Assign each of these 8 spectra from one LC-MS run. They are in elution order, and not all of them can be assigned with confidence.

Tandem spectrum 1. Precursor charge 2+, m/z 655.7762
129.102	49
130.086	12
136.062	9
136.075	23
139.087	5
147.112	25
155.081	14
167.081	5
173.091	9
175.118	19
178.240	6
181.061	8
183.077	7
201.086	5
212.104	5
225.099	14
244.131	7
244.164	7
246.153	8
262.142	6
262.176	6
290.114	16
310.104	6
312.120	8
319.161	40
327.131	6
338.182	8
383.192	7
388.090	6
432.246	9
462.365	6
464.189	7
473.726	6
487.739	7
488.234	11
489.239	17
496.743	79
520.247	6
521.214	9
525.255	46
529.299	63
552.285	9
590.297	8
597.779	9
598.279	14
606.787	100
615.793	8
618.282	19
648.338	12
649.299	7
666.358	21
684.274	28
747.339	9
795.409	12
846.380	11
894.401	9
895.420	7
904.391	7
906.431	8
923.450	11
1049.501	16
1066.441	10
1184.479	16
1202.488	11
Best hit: YGS[Phospho]QEHPIGDK [0.99]
Labelled peaks:
y1-H2O: 129.102
y1-NH3: 130.086
immonium Y: 136.075
y1: 147.112
y2-H2O: 244.131
y2: 262.142
b3-H3PO4: 290.114
y3: 319.161
int(PIGD): 383.192
b3: 388.090
y4: 432.246
y9-H3PO4^2: 496.743
y10-H3PO4^2: 525.255
y5: 529.299
p-H3PO4^2: 606.787
y6-H2O: 648.338
y6: 666.358
b6-H3PO4: 684.274
y7: 795.409
b8-H3PO4: 894.401
y8-NH3: 906.431
y8: 923.450
y10-H3PO4: 1049.501
b10-H3PO4: 1066.441

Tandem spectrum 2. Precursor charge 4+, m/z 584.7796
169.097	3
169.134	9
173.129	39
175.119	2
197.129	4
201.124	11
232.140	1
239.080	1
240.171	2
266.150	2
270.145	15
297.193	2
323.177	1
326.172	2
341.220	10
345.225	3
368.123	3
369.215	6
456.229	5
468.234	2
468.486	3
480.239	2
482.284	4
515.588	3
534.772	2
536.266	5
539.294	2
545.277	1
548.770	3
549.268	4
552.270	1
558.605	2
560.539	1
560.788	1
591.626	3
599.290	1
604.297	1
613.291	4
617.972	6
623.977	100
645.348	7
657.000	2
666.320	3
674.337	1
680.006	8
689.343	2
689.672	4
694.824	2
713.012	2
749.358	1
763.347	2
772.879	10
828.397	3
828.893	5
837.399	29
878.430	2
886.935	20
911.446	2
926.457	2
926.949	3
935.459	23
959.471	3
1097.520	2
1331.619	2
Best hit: TVS[Phospho]VPVEGRPHGEHEYHLGR [0.95]
Labelled peaks:
int(VP-CO): 169.134
a2: 173.129
y1: 175.119
int(VP): 197.129
b2: 201.124
y2: 232.140
b3-H3PO4: 270.145
y5^2: 323.177
int(PVE): 326.172
y3: 345.225
b3: 368.123
b4-H3PO4: 369.215
y7^2: 456.229
y4: 482.284
y13^3: 515.588
int(PVEGR): 539.294
y14^3: 558.605
y15^3: 591.626
y16^3: 623.977
y5: 645.348
y17^3: 657.000
y11^2: 666.320
y13^2: 772.879
y14-H2O^2: 828.397
y14-NH3^2: 828.893
y14^2: 837.399
y15^2: 886.935
y7: 911.446
y16-H2O^2: 926.457
y16-NH3^2: 926.949
y16^2: 935.459
y9: 1097.520
y11: 1331.619

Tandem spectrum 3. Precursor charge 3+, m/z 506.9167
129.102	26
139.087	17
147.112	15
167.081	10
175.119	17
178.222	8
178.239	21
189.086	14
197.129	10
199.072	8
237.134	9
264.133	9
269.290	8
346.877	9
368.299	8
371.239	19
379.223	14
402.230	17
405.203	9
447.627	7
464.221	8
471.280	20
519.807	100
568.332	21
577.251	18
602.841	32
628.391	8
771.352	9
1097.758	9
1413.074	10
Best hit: SES[Phospho]PPAELPSLRR [0.90] / S[Phospho]ESPPAELPSLRR [0.05]
The doubt is over which residue is modified.
Labelled peaks (top candidate):
y1: 175.119
a2: 189.086
b2-H2O: 199.072
y6^2: 371.239
y10^3: 379.223
y8^2: 471.280
y9^2: 519.807
y10^2: 568.332
y11-H3PO4^2: 602.841
y5: 628.391

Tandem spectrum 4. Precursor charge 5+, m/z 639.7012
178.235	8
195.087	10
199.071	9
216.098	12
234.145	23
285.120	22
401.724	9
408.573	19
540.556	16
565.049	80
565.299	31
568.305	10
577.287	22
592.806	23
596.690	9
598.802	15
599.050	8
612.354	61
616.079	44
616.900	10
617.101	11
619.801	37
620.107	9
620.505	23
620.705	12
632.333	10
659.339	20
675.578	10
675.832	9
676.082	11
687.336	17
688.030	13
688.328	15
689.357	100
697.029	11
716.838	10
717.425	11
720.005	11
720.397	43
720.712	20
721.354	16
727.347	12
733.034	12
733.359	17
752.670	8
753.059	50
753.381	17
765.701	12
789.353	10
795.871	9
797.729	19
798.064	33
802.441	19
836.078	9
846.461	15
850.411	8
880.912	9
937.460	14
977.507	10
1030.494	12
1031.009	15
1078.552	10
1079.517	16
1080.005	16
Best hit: TNS[Phospho]IGHNPPHWGAERPFYNHLGGNQVSK [0.85]
Labelled peaks:
b2-NH3: 199.071
b2: 216.098
y2: 234.145
b3-H3PO4: 285.120
y8^2: 401.724
p-H3PO4^5: 620.107
y6: 632.333
y18^3: 687.336
y7: 689.357
y19^3: 733.034
b19^3: 752.670
y21^3: 797.729
y21^3 iso1: 798.064
y8: 802.441
y17^2: 937.460
y18^2: 1030.494
b19-H3PO4^2: 1079.517

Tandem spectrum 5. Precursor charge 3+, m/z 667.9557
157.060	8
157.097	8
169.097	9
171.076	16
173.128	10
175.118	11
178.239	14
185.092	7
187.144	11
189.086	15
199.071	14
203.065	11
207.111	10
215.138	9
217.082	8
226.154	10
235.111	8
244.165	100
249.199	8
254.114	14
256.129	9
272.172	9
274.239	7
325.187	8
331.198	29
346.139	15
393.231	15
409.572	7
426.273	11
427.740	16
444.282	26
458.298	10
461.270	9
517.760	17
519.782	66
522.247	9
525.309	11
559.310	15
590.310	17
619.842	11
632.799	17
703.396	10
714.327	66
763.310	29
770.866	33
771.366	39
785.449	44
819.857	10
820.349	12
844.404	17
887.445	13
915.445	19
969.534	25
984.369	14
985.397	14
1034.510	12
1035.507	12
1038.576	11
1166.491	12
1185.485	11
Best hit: ESFLYRSDS[Phospho]DYDLSPK [0.55] / ESFLYRS[Phospho]DSDYDLSPK [0.45]
The doubt is over which residue is modified.
Labelled peaks (top candidate):
y3-H2O^2: 157.097
a2: 189.086
b2-H2O: 199.071
b2: 217.082
y2-H2O: 226.154
y2: 244.165
y3: 331.198
b3-H2O: 346.139
y4-H2O: 426.273
y4: 444.282
y5: 559.310
y11-H3PO4^2: 632.799
y12-H3PO4^2: 714.327
y12^2: 763.310
y13-H3PO4^2: 770.866
y13-H3PO4^2 iso1: 771.366
y13^2: 819.857
y14-H3PO4^2: 844.404

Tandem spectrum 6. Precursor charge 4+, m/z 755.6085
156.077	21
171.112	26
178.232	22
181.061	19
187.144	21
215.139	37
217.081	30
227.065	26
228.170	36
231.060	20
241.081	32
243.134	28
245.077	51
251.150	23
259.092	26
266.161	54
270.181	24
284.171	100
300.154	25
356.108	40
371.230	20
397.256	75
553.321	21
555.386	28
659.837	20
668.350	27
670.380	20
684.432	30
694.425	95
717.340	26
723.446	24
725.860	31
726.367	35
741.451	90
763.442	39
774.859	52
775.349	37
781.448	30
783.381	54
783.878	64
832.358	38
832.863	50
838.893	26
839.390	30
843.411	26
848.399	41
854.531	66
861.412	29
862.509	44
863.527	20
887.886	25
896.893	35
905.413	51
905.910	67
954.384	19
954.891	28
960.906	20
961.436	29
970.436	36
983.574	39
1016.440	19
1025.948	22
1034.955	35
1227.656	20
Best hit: VKLTLEGLEEDEDDDDDKVS[Phospho]PTVLHK [0.98]
Labelled peaks:
int(GL): 171.112
int(LT-CO): 187.144
int(LT): 215.139
int(ED-CO): 217.081
int(ED-H2O): 227.065
b2: 228.170
int(DD): 231.060
int(EE-H2O): 241.081
int(LE): 243.134
int(ED): 245.077
int(LH): 251.150
int(EE): 259.092
y2-H2O: 266.161
y2: 284.171
int(LEG): 300.154
b7^2: 371.230
y3: 397.256
y10-H3PO4^2: 553.321
b5: 555.386
y12-H3PO4^2: 668.350
b6: 684.432
y6: 694.425
y12^2: 717.340
b7-H2O: 723.446
y13-H3PO4^2: 725.860
y13-H3PO4^2 iso1: 726.367
b7: 741.451
y7-H3PO4: 763.442
y13^2: 774.859
y14-H3PO4^2: 783.381
y14-H3PO4^2 iso1: 783.878
y14^2: 832.358
y14^2 iso1: 832.863
y7-H2O: 843.411
b8: 854.531
y7: 861.412
y8-H3PO4: 862.509
y15-H2O^2: 887.886
y15^2: 896.893
y16-H3PO4^2: 905.413
y16-H3PO4^2 iso1: 905.910
y16^2: 954.384
y16^2 iso1: 954.891
b9: 983.574
b11: 1227.656

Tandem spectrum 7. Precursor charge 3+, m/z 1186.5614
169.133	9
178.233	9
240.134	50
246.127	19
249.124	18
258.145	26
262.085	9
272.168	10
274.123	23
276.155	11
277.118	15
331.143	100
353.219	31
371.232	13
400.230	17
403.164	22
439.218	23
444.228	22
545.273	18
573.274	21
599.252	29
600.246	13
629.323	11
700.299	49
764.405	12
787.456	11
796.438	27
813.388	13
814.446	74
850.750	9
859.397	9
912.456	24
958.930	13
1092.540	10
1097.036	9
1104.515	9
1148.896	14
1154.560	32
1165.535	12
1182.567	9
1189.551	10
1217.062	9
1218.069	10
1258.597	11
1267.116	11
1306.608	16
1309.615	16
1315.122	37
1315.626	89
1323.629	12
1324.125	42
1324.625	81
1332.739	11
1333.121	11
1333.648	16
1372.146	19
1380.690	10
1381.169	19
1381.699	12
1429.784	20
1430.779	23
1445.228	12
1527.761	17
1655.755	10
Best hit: GLC[Carbamidomethyl]LEKLPVS[Phospho]SSTSNLHVDREQDVITC[Carbamidomethyl]YEK [0.25] / GLC[Carbamidomethyl]LEKLPVSSSTS[Phospho]NLHVDREQDVITC[Carbamidomethyl]YEK [0.20] / GLC[Carbamidomethyl]LEKLPVSSS[Phospho]TSNLHVDREQDVITC[Carbamidomethyl]YEK [0.20] / GLC[Carbamidomethyl]LEKLPVSS[Phospho]STSNLHVDREQDVITC[Carbamidomethyl]YEK [0.20]
The doubt is over which residue is modified.
Labelled peaks (top candidate):
y2-H2O: 258.145
y2: 276.155
b3: 331.143
int(LEK-H2O): 353.219
int(LEK): 371.232
int(C[Carbamidomethyl]LE): 403.164
y3: 439.218
b4: 444.228
a5: 545.273
b5: 573.274
y4: 599.252
y5: 700.299
b7-H2O: 796.438
y6: 813.388
b7: 814.446
y7: 912.456
b23-NH3^2: 1315.122
b23-NH3^2 iso1: 1315.626
b23^2: 1323.629
b12-H2O: 1333.648
b25-H3PO4^2: 1380.690

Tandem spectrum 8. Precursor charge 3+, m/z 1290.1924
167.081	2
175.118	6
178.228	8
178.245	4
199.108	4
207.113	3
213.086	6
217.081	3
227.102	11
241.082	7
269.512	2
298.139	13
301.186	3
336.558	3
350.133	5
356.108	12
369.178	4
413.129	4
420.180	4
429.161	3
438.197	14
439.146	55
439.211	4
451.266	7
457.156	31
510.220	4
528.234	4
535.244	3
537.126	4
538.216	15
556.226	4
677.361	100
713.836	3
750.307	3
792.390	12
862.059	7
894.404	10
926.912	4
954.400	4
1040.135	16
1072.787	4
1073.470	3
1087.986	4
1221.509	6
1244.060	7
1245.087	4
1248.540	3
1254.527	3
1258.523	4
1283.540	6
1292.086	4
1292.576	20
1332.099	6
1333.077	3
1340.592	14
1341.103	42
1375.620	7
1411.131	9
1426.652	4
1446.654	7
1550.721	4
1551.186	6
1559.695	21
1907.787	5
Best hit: [Acetyl]-S[Phospho]EDTVPEAAS[Phospho]PPPSQGQHYFDRFSEDDPEYLR [0.85]
Labelled peaks:
y1: 175.118
b2-H3PO4: 241.082
int(PEA): 298.139
b3-H3PO4: 356.108
int(PEAA): 369.178
y3: 451.266
b4-H3PO4: 457.156
y8-NH3^2: 510.220
b4-H2O: 537.126
b5-H3PO4: 556.226
y5: 677.361
y11^2: 713.836
y6: 792.390
y21^2: 1292.086
y22-NH3^2: 1332.099
y22^2: 1340.592
y22^2 iso1: 1341.103
y11: 1426.652
y26^2: 1559.695

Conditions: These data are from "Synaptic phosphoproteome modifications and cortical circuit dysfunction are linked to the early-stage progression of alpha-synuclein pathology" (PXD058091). Sample from Mus musculus. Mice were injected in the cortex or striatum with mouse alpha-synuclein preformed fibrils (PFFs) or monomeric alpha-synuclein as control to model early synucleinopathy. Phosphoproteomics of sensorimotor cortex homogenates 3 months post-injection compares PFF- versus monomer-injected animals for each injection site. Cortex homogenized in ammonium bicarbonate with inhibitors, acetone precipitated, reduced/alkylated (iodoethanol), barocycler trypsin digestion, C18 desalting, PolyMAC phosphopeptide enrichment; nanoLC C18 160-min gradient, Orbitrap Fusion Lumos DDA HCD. The sample: strain: C57; material: sensorimotor cortex homogenate; treatment: alpha-synuclein preformed fibrils; time: 3 months post-injection; extract: phosphopeptide enrichment (PolyMAC). enzyme=trypsin. Which instrument and fragmentation? Orbitrap Fusion Lumos and HCD.